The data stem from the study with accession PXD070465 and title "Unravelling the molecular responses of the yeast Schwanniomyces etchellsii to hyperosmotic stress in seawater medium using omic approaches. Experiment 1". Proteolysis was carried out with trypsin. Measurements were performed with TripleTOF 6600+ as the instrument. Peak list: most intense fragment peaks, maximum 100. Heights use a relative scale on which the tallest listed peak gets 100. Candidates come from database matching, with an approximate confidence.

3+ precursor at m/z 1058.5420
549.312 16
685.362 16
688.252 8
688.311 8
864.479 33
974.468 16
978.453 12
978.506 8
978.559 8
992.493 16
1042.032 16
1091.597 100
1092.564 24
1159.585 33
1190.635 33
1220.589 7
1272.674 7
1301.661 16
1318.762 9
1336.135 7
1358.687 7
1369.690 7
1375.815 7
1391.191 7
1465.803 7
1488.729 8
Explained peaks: 549.312: y4 | 685.362: b13²⁺ | 864.479: y7 | 978.506: y8 | 992.493: b18²⁺ | 1042.032: b19²⁺ | 1091.597: y9 | 1159.585: b11 | 1190.635: y10 | 1301.661: y11-NH3 | 1369.690: b13 | 1465.803: b14-NH3
Suggested sequence: RPIEPFGSSTSPIIDEEQVINDTVFNLR
Conf.: 0.60
Runners-up: something else (prob. 0.40)
Observed mass: 3172.604 Da